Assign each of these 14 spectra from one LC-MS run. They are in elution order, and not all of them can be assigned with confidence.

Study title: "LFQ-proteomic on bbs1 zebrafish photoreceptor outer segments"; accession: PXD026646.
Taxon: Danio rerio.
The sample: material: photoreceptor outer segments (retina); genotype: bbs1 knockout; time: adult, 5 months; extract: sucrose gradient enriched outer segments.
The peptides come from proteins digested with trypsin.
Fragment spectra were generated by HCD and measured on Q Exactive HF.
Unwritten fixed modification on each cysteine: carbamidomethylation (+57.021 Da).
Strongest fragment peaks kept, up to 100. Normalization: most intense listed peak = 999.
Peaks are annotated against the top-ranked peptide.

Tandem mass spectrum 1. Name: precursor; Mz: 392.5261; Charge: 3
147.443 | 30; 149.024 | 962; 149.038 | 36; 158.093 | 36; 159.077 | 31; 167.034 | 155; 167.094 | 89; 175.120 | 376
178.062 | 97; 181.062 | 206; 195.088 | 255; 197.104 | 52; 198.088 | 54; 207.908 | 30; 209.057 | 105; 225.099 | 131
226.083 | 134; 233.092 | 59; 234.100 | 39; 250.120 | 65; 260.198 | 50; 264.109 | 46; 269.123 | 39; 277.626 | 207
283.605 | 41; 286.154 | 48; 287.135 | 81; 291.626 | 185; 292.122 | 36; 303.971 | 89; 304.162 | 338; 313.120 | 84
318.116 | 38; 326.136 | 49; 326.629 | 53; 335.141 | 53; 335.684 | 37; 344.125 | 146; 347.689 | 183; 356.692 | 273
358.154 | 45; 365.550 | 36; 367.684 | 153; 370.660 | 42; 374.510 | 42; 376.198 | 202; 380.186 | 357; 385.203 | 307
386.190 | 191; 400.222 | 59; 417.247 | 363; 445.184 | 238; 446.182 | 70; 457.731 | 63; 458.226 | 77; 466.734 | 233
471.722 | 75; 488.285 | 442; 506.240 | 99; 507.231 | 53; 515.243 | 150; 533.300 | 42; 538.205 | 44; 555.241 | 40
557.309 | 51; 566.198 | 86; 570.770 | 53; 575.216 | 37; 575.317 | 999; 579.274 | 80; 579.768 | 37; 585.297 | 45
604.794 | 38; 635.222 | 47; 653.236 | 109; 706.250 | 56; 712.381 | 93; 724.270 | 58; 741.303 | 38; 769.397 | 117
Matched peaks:
m/z 158.093: y1-NH3+
m/z 159.077: internal-SA
m/z 167.094: internal-GH-CO
m/z 175.120: y1+
m/z 195.088: internal-GH
m/z 225.099: b2-H2O+
m/z 226.083: b2-NH3+
m/z 286.154: y2-H2O+
m/z 287.135: y2-NH3+
m/z 291.626: b5-H2O++
m/z 304.162: y2+
m/z 335.141: b6-H2O++
m/z 347.689: y6-H2O++
m/z 356.692: y6++
m/z 358.154: internal-YGH
m/z 370.660: b7-H2O++
m/z 376.198: y7-H2O++
m/z 385.203: y7++
m/z 386.190: p-H2O+++
m/z 400.222: y3-NH3+
m/z 417.247: y3+
m/z 445.184: b4-H2O+
m/z 457.731: y8-H2O++
m/z 458.226: y8-NH3++
m/z 466.734: y8++
m/z 488.285: y4+
m/z 515.243: y9-NH3++
m/z 557.309: y5-H2O+
m/z 575.317: y5+
m/z 712.381: y6+
m/z 741.303: b7-NH3+
m/z 769.397: y7+
Best candidate: QNYGHSALER as its M+1 isotope (confident, 99%)
Modified residues: none
Calculated mass: 1173.5527 Da

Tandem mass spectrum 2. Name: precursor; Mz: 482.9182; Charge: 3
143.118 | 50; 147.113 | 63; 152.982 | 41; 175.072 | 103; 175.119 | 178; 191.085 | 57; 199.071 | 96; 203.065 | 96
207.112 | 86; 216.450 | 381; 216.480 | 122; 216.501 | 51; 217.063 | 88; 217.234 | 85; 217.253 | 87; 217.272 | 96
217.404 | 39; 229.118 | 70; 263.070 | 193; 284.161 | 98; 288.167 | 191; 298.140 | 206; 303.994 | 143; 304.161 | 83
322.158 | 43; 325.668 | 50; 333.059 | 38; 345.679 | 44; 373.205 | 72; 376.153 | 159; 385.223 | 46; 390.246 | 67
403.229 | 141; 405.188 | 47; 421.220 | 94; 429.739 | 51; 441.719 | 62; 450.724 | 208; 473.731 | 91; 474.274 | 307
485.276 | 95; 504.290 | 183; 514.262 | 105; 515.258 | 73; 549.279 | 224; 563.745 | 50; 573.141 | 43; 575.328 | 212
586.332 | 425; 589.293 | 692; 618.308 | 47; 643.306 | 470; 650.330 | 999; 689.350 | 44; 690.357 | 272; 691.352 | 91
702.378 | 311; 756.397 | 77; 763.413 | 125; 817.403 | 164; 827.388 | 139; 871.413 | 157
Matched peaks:
m/z 147.113: y1+
m/z 288.167: y5++
m/z 322.158: b5++
m/z 345.679: y6++
m/z 385.223: b3+
m/z 390.246: y3+
m/z 504.290: y4+
m/z 514.262: b4+
m/z 563.745: b10-NH3++
m/z 575.328: y5+
m/z 643.306: b5+
m/z 650.330: b11++
m/z 690.357: y6+
m/z 756.397: b6+
m/z 871.413: b7+
Best candidate: DRLEELDANSRK as its M+1 isotope (confident, 99%)
Modified residues: none
Calculated mass: 1444.7270 Da

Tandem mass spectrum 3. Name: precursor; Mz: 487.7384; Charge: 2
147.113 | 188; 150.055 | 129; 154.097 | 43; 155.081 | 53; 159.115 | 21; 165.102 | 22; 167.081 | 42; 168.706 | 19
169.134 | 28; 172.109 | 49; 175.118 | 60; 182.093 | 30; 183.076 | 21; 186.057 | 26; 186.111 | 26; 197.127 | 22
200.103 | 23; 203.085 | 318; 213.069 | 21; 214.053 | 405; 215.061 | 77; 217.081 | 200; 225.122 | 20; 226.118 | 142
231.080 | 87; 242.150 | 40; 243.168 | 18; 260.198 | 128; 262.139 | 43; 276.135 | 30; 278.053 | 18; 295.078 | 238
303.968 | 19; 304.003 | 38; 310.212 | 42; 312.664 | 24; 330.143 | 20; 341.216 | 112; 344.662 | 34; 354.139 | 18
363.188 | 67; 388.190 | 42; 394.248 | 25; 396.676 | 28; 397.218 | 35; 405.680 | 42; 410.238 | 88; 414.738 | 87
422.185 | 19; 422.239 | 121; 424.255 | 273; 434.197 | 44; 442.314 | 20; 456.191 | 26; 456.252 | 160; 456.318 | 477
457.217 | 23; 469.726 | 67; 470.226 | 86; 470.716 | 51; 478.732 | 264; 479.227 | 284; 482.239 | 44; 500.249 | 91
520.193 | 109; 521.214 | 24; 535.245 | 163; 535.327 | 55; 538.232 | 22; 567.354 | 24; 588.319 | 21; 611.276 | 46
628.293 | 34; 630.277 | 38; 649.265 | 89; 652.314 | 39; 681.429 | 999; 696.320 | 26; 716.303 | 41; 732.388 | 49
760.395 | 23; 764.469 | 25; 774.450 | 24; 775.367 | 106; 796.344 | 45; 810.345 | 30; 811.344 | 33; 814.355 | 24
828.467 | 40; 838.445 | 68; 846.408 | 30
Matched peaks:
m/z 147.113: y1+
m/z 172.109: a2+
m/z 182.093: b2-H2O+
m/z 183.076: b2-NH3+
m/z 200.103: b2+
m/z 262.139: y2+
m/z 330.143: b3-NH3+
m/z 354.139: internal-HTD
m/z 363.188: y3+
m/z 388.190: y6++
m/z 405.680: b7-H2O++
m/z 457.217: b4-H2O+
m/z 478.732: p-H2O++
m/z 479.227: p-NH3++
m/z 482.239: y4-H2O+
m/z 500.249: y4+
m/z 611.276: y5-NH3+
m/z 628.293: y5+
m/z 696.320: b6-NH3+
m/z 775.367: y6+
m/z 810.345: b7-H2O+
m/z 811.344: b7-NH3+
m/z 846.408: y7+
Best candidate: QAFQHTDK (confident, 99%)
Modified residues: none
Calculated mass: 973.4617 Da

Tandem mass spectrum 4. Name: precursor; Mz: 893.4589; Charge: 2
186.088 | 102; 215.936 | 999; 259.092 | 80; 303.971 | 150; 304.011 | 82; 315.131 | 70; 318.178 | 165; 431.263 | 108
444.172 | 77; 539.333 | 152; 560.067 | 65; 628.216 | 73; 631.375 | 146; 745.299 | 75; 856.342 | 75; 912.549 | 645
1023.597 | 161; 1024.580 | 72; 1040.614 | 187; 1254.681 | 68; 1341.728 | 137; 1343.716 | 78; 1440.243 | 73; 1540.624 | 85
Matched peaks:
m/z 186.088: b2+
m/z 259.092: internal-EE
m/z 315.131: b3+
m/z 318.178: y3+
m/z 431.263: y4+
m/z 444.172: b4+
m/z 628.216: b6-H2O+
m/z 631.375: y6+
m/z 745.299: b7+
m/z 856.342: b8-NH3+
m/z 912.549: y9+
m/z 1023.597: y10-NH3+
m/z 1040.614: y10+
m/z 1254.681: y12+
m/z 1341.728: y13+
Best candidate: ANEESDVQPAISLIGNK as its M+1 isotope (confident, 99%)
Modified residues: none
Calculated mass: 1783.8952 Da

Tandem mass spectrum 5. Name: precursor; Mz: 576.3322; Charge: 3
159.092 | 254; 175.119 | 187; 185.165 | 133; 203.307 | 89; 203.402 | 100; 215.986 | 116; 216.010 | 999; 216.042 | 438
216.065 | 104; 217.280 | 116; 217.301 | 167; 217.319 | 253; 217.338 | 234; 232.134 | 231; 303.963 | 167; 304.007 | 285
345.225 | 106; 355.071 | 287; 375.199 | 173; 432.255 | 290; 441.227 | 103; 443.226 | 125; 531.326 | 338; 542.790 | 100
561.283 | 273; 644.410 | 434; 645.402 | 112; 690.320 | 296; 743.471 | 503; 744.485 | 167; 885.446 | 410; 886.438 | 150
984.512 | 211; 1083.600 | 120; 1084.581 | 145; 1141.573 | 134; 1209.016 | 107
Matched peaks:
m/z 175.119: y1+
m/z 345.225: y3+
m/z 432.255: y4+
m/z 443.226: b8++
m/z 531.326: y5+
m/z 644.410: y6+
m/z 885.446: b8+
m/z 984.512: b9+
Best candidate: STRPSLNEVVIVSAVR (fairly confident, 90%)
Modified residues: none
Calculated mass: 1725.9737 Da

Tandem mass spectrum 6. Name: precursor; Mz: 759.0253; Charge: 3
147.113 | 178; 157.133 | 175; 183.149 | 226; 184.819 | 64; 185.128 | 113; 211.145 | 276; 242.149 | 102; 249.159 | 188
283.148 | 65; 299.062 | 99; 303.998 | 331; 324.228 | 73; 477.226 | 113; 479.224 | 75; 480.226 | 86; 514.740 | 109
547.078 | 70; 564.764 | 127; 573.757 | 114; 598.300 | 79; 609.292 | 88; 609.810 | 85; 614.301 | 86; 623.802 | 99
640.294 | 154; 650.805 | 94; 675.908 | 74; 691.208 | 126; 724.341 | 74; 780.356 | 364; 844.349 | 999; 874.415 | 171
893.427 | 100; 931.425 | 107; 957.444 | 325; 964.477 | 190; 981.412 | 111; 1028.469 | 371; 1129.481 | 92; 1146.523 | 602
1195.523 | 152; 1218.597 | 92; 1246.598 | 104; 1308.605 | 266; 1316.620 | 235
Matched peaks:
m/z 147.113: y1+
m/z 157.133: internal-AL-CO
m/z 185.128: internal-AL
m/z 242.149: internal-ALG
m/z 477.226: y4+
m/z 479.224: y8++
m/z 514.740: y9++
m/z 564.764: b11-H2O++
m/z 573.757: b11++
m/z 598.300: b5+
m/z 614.301: b12-H2O++
m/z 640.294: y5+
m/z 780.356: y7-CH4SO+
m/z 844.349: y7+
m/z 874.415: b7+
m/z 931.425: b8+
m/z 957.444: y8+
m/z 964.477: y9-CH4SO+
m/z 1028.469: y9+
m/z 1146.523: b11+
m/z 1316.620: b13+
Best candidate: FVVHDFEGTGGVALGM[+15.9949]YNTDK as its M+2 isotope (confident, 99%)
Modified residues: oxidation on M16
Calculated mass: 2272.0470 Da

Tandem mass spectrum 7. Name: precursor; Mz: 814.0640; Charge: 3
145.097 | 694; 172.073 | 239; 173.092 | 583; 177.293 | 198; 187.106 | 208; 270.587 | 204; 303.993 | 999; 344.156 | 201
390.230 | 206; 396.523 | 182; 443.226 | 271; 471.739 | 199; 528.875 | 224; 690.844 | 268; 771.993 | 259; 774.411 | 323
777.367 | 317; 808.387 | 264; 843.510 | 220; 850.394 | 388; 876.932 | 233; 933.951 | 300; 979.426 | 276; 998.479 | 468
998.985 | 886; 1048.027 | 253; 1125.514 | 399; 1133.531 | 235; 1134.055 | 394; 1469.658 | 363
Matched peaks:
m/z 145.097: a2+
m/z 173.092: b2+
m/z 187.106: y3-NH3++
m/z 344.156: b4+
m/z 390.230: y3+
m/z 443.226: b5+
m/z 777.367: y7+
m/z 933.951: y17++
m/z 998.479: y18++
m/z 998.985: y18++ 13C
m/z 1048.027: y19++
m/z 1133.531: y21++
m/z 1469.658: y13+
Best candidate: TAGNVEANLVESSEFLSNADDKK as its M+2 isotope (fairly confident, 90%)
Modified residues: none
Calculated mass: 2437.1609 Da

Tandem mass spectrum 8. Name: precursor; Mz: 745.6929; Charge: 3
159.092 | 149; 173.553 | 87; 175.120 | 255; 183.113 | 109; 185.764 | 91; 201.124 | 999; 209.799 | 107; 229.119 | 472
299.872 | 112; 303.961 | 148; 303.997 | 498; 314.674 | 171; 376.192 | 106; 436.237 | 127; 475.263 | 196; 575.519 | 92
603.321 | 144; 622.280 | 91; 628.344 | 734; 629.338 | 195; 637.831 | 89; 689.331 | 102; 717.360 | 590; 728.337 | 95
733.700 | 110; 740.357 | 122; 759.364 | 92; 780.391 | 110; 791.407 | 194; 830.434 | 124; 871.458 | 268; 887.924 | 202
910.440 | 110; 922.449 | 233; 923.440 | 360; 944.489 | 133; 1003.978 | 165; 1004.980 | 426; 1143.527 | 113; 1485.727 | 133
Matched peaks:
m/z 159.092: imm. W
m/z 175.120: y1+
m/z 201.124: a2+
m/z 229.119: b2+
m/z 376.192: b3+
m/z 475.263: y4+
m/z 603.321: y5+
m/z 717.360: y6+
m/z 759.364: b12++
m/z 830.434: y7+
m/z 944.489: y8+
m/z 1143.527: b9-H2O+
m/z 1485.727: y12+
Best candidate: DLFNMKPEWENLNQSNVR as its M+1 isotope (fairly confident, 95%)
Modified residues: none
Calculated mass: 2233.0586 Da

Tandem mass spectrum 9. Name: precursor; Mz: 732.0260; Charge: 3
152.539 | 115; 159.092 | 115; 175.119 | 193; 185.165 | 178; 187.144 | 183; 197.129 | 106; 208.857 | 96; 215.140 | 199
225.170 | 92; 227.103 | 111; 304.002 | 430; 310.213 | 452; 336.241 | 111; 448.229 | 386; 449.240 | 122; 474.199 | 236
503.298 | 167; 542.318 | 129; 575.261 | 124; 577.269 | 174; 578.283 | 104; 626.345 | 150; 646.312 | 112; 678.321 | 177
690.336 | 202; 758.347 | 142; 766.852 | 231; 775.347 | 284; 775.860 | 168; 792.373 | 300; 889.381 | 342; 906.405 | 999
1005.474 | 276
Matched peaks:
m/z 159.092: imm. W
m/z 175.119: y1+
m/z 187.144: a2+
m/z 197.129: b2-H2O+
m/z 215.140: b2+
m/z 310.213: b3-H2O+
m/z 448.229: y3+
m/z 474.199: internal-PGFGD
m/z 542.318: b5+
m/z 577.269: y4+
m/z 678.321: y5+
m/z 766.852: y14-NH3++
m/z 775.347: y14++
m/z 792.373: y6+
m/z 889.381: y7-NH3+
m/z 906.405: y7+
m/z 1005.474: y8+
Best candidate: LTIVDTPGFGDAVNNTESWR as its M+2 isotope (confident, 99%)
Modified residues: none
Calculated mass: 2191.0546 Da

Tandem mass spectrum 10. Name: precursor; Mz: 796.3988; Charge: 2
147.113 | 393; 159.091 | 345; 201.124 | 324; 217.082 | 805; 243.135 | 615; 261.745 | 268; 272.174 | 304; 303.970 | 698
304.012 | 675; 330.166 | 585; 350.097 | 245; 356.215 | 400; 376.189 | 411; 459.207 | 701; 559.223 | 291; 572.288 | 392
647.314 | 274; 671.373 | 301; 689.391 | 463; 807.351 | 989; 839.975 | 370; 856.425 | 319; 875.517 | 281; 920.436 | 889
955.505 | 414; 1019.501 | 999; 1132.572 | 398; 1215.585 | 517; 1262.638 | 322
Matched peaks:
m/z 217.082: b2+
m/z 243.135: internal-EL
m/z 330.166: b3+
m/z 356.215: internal-LEI
m/z 376.189: y3+
m/z 459.207: b4+
m/z 572.288: b5+
m/z 647.314: y5+
m/z 671.373: b6+
m/z 807.351: y6+
m/z 920.436: y7+
m/z 955.505: y8-CH4SO+
m/z 1019.501: y8+
m/z 1132.572: y9+
m/z 1215.585: b10+
Best candidate: SELEIVLCRDPM[+15.9949]L as its M+1 isotope (confident, 99%)
Modified residues: oxidation on M12
Calculated mass: 1589.7793 Da

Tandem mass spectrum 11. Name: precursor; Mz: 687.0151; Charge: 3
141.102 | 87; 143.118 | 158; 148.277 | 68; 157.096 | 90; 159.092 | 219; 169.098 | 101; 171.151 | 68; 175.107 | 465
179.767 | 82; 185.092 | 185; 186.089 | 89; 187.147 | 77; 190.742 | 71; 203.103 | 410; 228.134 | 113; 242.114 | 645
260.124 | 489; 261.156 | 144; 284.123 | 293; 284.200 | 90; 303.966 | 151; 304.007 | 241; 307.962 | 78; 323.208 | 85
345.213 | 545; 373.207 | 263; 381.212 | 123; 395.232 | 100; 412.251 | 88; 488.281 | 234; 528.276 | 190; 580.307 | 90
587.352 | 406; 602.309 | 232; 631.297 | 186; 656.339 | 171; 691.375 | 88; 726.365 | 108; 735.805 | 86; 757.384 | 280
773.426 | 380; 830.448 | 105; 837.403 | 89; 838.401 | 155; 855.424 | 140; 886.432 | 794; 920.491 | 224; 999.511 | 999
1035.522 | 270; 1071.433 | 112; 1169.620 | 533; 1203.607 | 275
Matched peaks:
m/z 159.092: imm. W
m/z 228.134: b2+
m/z 261.156: y3+
m/z 284.123: internal-PAD
m/z 323.208: b3-H2O+
m/z 395.232: b4-NH3+
m/z 412.251: b4+
m/z 488.281: y5+
m/z 580.307: b6-H2O+
m/z 587.352: y6+
m/z 602.309: y11++
m/z 726.365: b7+
m/z 773.426: y7+
m/z 837.403: b8-H2O+
m/z 838.401: b8-NH3+
m/z 855.424: b8+
m/z 920.491: y8+
m/z 1035.522: y9+
m/z 1203.607: y11+
Best candidate: QVIAEGQEPADFWVNLGGK as its M+1 isotope (confident, 99%)
Modified residues: none
Calculated mass: 2057.0218 Da

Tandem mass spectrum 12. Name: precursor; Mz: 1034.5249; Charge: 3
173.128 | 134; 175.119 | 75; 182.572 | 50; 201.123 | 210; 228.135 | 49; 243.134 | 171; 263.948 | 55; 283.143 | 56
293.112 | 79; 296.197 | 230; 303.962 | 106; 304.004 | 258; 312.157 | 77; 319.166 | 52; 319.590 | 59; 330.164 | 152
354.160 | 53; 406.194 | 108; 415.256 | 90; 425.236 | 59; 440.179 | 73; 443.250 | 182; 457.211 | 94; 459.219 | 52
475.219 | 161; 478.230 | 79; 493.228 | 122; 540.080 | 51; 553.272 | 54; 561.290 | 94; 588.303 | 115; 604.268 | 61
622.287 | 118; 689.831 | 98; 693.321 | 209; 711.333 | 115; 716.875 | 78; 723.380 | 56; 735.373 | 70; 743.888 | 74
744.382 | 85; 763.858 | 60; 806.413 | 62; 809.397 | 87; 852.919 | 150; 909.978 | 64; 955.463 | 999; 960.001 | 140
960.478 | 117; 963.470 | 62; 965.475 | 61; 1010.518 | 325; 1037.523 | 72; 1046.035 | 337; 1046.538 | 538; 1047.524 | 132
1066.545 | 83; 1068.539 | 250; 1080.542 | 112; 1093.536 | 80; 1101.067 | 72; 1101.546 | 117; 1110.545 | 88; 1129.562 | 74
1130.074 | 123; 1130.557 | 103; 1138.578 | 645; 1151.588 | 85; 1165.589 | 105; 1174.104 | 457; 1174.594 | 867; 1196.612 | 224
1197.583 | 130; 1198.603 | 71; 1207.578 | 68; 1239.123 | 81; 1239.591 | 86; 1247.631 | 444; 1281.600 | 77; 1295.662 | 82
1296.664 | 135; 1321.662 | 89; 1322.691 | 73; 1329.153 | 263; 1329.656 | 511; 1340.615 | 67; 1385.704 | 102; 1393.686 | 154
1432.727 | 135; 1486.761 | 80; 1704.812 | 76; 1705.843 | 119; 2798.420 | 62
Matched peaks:
m/z 173.128: a2+
m/z 175.119: y1+
m/z 201.123: b2+
m/z 228.135: internal-VQ
m/z 243.134: internal-IE
m/z 293.112: internal-EY
m/z 296.197: b3-H2O+
m/z 312.157: internal-SIE-H2O
m/z 330.164: internal-SIE
m/z 415.256: a4+
m/z 425.236: b4-H2O+
m/z 440.179: internal-EYF
m/z 443.250: b4+
m/z 478.230: y9++
m/z 493.228: internal-SIEY
m/z 588.303: b5-H2O+
m/z 716.875: y13++
m/z 735.373: b6-H2O+
m/z 744.382: y6+
m/z 806.413: b7-H2O+
m/z 809.397: y15++
m/z 852.919: y16++
m/z 955.463: y9+
m/z 960.001: y18++
m/z 1010.518: y19++
m/z 1037.523: y20-NH3++
m/z 1046.035: y20++
m/z 1046.538: y20++ 13C
m/z 1068.539: y10+
m/z 1080.542: b10+
m/z 1101.067: y21-H2O++
m/z 1101.546: y21-NH3++
m/z 1129.562: y22-H2O++
m/z 1130.074: y22-NH3++
m/z 1138.578: y22++
m/z 1165.589: y23-NH3++
m/z 1174.104: y23++
m/z 1196.612: y11+
m/z 1239.123: y24-NH3++
m/z 1247.631: y24++
m/z 1295.662: y12+
m/z 1296.664: y12+ 13C
m/z 1329.153: y25++
m/z 1329.656: y25++ 13C
m/z 1393.686: y26++
m/z 1432.727: y13+
m/z 1704.812: y16+
Best candidate: LSIEYFAGQATTLSGQHVQLPGGSFAYTR as its M+2 isotope (confident, 99%)
Modified residues: none
Calculated mass: 3098.5461 Da

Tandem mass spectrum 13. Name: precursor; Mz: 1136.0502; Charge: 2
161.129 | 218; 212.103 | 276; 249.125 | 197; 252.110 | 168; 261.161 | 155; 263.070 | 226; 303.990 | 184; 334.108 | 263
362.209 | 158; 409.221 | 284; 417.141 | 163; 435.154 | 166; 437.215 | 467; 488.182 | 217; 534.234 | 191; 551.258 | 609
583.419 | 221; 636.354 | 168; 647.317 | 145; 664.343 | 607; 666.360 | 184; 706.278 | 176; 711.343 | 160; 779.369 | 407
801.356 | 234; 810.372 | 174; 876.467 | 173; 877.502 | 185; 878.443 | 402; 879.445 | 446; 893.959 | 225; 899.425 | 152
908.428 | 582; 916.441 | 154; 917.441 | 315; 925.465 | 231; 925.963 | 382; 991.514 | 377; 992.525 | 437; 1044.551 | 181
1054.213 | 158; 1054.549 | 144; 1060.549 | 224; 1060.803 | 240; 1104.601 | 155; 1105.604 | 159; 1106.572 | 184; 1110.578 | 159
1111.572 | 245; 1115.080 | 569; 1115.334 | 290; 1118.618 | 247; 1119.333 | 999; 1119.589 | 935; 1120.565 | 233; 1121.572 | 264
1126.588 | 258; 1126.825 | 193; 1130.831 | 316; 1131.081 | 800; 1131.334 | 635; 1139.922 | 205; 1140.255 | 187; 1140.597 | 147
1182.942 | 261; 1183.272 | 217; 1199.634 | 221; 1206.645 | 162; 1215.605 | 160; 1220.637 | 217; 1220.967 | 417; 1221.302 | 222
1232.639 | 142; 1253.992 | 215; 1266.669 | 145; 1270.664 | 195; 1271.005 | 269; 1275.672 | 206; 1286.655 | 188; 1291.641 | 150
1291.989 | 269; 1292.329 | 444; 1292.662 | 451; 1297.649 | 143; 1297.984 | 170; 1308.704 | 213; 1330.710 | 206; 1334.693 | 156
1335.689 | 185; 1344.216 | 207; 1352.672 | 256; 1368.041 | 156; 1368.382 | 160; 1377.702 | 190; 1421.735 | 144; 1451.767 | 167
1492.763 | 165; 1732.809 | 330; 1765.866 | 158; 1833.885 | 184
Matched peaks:
m/z 263.070: b2+
m/z 334.108: b3+
m/z 417.141: b4-H2O+
m/z 435.154: b4+
m/z 488.182: b5-H2O+
m/z 706.278: b7+
m/z 801.356: b8-H2O+
m/z 810.372: b15++
m/z 908.428: b17-H2O++
m/z 917.441: b17++
m/z 1352.672: y12+
m/z 1732.809: b16+
m/z 1833.885: b17+
Best candidate: M[+15.9949]DATAAELVEERDTALTFLSA as its M+1 isotope (leaning, 75%)

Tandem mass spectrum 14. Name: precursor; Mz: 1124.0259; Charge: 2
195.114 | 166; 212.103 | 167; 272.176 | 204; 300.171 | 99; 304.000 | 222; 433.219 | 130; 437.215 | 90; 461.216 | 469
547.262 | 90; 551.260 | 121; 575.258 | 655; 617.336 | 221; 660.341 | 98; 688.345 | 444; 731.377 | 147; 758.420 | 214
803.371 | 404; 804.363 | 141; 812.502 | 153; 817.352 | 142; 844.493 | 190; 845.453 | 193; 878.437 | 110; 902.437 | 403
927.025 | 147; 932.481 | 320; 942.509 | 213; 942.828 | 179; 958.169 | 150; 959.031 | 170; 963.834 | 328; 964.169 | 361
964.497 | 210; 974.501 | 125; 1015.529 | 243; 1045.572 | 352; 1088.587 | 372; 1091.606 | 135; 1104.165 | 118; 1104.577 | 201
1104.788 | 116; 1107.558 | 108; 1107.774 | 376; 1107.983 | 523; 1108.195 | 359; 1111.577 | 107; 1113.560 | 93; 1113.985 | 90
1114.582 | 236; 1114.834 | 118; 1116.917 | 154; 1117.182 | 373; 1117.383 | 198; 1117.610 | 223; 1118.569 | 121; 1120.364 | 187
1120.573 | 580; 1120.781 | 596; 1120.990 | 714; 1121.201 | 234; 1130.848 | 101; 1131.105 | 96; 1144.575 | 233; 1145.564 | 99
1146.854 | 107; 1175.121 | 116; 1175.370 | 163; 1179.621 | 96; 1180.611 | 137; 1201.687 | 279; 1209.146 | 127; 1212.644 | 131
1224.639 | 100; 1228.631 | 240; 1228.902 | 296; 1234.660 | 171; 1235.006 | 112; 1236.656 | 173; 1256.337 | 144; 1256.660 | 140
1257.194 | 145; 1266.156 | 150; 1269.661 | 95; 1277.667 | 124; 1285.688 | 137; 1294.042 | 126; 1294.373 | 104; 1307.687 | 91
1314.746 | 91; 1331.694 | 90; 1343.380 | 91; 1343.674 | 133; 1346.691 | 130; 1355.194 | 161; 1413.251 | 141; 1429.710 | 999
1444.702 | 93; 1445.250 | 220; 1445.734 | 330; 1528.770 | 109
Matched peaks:
m/z 272.176: a2+
m/z 300.171: b2+
m/z 617.336: y5+
m/z 731.377: y6+
m/z 817.352: b6+
m/z 974.501: y8-NH3+
m/z 1088.587: y9+
m/z 1429.710: y12+
m/z 1528.770: y13+
Best candidate: WIEECVPEDPFLNPELMK as its M+1 isotope (tentative, 55%)